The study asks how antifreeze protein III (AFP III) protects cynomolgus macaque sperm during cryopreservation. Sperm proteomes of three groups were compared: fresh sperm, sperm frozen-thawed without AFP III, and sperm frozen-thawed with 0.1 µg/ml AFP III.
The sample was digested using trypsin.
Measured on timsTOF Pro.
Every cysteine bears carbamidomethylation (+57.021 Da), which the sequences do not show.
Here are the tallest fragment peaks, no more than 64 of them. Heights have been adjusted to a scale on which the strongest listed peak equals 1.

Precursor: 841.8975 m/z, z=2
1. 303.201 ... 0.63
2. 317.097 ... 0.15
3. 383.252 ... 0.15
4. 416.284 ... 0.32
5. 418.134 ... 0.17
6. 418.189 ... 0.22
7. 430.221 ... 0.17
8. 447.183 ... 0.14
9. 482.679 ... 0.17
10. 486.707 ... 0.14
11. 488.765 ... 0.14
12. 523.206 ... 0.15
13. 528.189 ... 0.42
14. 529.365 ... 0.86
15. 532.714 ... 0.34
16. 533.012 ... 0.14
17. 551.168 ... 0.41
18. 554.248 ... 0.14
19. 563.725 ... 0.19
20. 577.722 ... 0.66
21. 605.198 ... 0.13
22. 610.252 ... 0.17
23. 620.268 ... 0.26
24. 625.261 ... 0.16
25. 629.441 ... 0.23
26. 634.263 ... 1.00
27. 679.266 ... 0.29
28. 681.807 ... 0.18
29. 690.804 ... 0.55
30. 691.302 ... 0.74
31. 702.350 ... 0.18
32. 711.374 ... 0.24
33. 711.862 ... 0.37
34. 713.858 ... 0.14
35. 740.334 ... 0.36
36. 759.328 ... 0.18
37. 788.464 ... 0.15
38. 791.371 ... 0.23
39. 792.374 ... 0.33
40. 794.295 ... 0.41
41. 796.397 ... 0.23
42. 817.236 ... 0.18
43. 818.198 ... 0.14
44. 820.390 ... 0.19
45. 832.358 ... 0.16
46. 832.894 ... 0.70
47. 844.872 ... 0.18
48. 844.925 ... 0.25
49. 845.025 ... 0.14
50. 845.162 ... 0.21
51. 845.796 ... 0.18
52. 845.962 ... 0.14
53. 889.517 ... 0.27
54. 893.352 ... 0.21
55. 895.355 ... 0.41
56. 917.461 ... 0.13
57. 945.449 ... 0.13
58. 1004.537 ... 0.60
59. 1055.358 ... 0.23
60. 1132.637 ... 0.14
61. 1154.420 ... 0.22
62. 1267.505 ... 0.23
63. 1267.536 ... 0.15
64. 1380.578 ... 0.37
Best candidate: TCSSDKDTCVLLVGK
Assignment confidence: 99%
Precursor error: -12.5 ppm
Cleavages seen: 11 of 14
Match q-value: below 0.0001
Measured neutral mass: 1681.780 Da
Residues the ladder does not order: S3-D5, G14-K15
Peak annotations: b11++ (634.26), y5 (529.37), b12++ isotope (691.30), precursor-H2O++ (832.89), b10++ (577.72), y3 (303.20), y9 (1004.54), b12++ (690.80), b9++ (528.19), b5 (551.17), b7 (794.30), b8 (895.36), b12 (1380.58), b13++ (740.33), y4 (416.28), b6 (679.27), y8 (889.52), y13++ (711.37), b9 (1055.36), y14++ (791.37), b10 (1154.42), int(SSDK) (418.19), y13-H2O++ (702.35), b12-H2O++ (681.81), b4-H2O (418.13), b11-H2O++ (625.26), y7 (788.46), b11 (1267.54), y10 (1132.64)